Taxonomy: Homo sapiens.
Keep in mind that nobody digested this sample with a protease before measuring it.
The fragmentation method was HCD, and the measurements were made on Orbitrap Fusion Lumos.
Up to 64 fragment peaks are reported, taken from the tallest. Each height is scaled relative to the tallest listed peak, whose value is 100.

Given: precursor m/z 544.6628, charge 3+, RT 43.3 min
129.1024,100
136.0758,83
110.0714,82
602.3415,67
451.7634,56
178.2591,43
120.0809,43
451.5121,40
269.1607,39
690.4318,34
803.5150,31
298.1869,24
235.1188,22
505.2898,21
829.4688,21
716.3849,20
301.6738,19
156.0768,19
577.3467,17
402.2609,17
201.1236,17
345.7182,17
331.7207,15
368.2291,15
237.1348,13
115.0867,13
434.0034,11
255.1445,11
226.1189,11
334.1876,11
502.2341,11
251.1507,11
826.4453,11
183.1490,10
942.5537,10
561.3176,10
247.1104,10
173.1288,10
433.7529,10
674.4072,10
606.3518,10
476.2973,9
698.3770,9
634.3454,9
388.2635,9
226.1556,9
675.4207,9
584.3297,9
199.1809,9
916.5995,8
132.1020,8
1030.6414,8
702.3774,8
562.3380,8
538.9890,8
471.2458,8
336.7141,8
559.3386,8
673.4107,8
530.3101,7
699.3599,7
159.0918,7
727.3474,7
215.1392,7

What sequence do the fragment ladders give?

For the precursor at m/z 544.6628 in charge state 3+, the neutral mass is 1630.967 Da.

y series (read from the C-terminus; start 19.018, water plus a proton):
y1 132.1020: +113.0842 = L/I
y2 269.1607: +137.0587 = H
y3 368.2291: +99.0684 = V
y4 505.2898: +137.0607 = H
y5 602.3415: +97.0517 = P
y6 716.3849: +114.0434 = N
y7 829.4688: +113.0839 = L/I
y8 942.5537: +113.0849 = L/I
Step from the last y ion to MH+: 689.42 = residues left unassigned

Reading the b ions from the N-terminus, with a proton (1.007) as the start:
b2 226.1556: +225.1483 = a gap that could be K + P
b4 476.2973: +250.1417 = a gap that could be H + L/I
b5 577.3467: +101.0494 = T
b6 690.4318: +113.0851 = L/I
b7 803.5150: +113.0832 = L/I
b8 916.5995: +113.0845 = L/I
b9 1030.6414: +114.0419 = N

These steps get as far as <gap 225.1483><gap 250.1417>TLLLNPHVHL, leaving the gaps open. I and L are not distinguished.

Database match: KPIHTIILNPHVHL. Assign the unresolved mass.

KP weighs 225.148, for the gap of 225.1483.
IH weighs 250.143, for the gap of 250.1417.
Its calculated mass is 1630.967 Da, and the precursor gives 1630.967.

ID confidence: very strong
Peak labels:
| m/z | ion |
|---|---|
| 110.0714 | immonium H |
| 132.1020 | y1 |
| 226.1556 | b2 |
| 251.1507 | y2-H2O |
| 269.1607 | y2 |
| 301.6738 | y5++ |
| 334.1876 | int PHV |
| 336.7141 | b6-H2O++ |
| 345.7182 | b6++ |
| 368.2291 | y3 |
| 402.2609 | b7++ |
| 471.2458 | int PHVH |
| 476.2973 | b4 |
| 505.2898 | y4 |
| 538.9890 | precursor-NH3+++ |
| 559.3386 | b5-H2O |
| 562.3380 | int PIHTI |
| 577.3467 | b5 |
| 602.3415 | y5 |
| 673.4107 | b6-NH3 |
| 675.4207 | int PIHTII |
| 690.4318 | b6 |
| 699.3599 | y6-NH3 |
| 716.3849 | y6 |
| 803.5150 | b7 |
| 829.4688 | y7 |
| 916.5995 | b8 |
| 942.5537 | y8 |
| 1030.6414 | b9 |